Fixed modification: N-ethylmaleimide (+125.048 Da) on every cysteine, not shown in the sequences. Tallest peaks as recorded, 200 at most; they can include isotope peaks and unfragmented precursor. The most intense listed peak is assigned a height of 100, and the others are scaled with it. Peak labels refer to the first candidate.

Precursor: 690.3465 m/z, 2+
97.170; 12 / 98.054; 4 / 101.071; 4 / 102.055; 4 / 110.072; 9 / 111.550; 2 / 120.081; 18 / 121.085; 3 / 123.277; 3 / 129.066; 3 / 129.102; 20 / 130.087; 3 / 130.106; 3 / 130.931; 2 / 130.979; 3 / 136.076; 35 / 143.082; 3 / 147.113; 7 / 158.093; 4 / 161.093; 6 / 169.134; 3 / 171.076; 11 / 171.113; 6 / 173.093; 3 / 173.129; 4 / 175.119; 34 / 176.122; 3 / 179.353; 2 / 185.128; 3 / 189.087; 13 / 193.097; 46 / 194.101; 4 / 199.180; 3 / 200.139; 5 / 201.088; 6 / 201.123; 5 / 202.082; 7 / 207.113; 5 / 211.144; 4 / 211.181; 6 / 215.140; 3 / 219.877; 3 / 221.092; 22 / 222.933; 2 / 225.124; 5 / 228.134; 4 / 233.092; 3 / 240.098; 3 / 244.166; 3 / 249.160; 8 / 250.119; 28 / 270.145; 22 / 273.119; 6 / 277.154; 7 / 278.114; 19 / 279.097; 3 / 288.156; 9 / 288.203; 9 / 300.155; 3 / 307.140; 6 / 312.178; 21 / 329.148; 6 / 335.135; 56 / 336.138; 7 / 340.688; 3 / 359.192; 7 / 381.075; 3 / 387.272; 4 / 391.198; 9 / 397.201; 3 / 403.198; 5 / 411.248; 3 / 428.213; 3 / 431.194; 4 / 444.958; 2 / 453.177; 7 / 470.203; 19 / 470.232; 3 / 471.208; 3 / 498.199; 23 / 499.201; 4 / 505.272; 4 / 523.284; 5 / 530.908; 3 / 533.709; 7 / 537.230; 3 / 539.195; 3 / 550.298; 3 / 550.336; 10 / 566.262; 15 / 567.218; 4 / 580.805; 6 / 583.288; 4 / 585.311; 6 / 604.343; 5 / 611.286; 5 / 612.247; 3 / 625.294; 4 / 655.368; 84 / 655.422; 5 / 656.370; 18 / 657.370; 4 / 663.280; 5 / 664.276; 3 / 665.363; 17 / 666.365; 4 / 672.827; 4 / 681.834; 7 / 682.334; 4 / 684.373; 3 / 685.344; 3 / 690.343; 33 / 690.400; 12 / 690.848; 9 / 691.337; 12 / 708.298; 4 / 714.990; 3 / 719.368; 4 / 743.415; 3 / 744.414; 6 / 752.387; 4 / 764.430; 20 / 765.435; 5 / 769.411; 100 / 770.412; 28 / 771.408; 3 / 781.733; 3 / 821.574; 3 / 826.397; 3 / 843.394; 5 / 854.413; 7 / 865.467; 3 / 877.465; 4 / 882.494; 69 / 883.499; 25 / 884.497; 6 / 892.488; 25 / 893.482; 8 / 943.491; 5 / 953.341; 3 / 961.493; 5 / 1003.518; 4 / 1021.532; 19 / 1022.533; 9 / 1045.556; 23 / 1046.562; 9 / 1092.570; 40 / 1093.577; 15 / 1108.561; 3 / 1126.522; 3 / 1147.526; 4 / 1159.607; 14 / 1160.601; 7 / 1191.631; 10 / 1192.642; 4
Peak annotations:
175.119 → y1
312.178 → y2
411.248 → y3
655.368 → y5
769.411 → y6
882.494 → y7
1045.556 → y8
523.284 → y8++
1159.607 → y9
221.092 → b2
335.135 → b3
498.199 → b4
611.286 → b5
158.093 → y1-NH3
752.387 → y6-NH3
865.467 → y7-NH3
708.298 → b6-NH3
193.097 → a2
307.140 → a3
470.203 → a4
583.288 → a5
681.834 → precursor-NH3++
690.343 → precursor++
200.139 → internal IN-CO
228.134 → internal IN
249.160 → internal YI-CO
250.119 → internal YN-CO
277.154 → internal YI
278.114 → internal YN
391.198 → internal NYI
110.072 → Imm-H
120.081 → Imm-F
136.076 → Imm-Y
121.085 → Imm-F isotope
176.122 → y1 isotope
194.101 → a2 isotope
336.138 → b3 isotope
471.208 → a4 isotope
499.201 → b4 isotope
656.370 → y5 isotope
657.370 → y5 2nd isotope
682.334 → precursor-NH3++ isotope
690.848 → precursor++ isotope
770.412 → y6 isotope
883.499 → y7 isotope
884.497 → y7 2nd isotope
1046.562 → y8 isotope
1160.601 → y9 isotope
Interpretation: GYNYINPFVHR - 99%
Mods: none
Calculated mass: 1378.6782 Da
From protein: Lysophosphatidylcholine acyltransferase (LPCAT, Q0KHU5)
Residues: 46-56
Species: Drosophila melanogaster
Order taken from the database: G1-Y2, P7-F8
Likely co-fragmented peptide: STVAEQVDYVIR [z=2] - b2 189.087, b3 288.156, y2 288.203, b4 359.192, y3 387.272, y4 550.336, y5 665.363, y6 764.430, y7 892.488, y8 1021.532, y9 1092.570, y10 1191.631

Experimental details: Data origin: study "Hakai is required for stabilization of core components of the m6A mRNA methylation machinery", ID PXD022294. Sample origin: Drosophila melanogaster. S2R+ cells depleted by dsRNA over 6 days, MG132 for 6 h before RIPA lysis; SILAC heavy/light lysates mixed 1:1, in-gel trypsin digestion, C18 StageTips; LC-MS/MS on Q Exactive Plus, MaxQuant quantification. Conditions of this sample: strain: S2R+; material: cells; genotype: control knockdown (lacZ dsRNA). Proteins were digested with trypsin. The instrument in this experiment was Q Exactive Plus; ions were fragmented by HCD.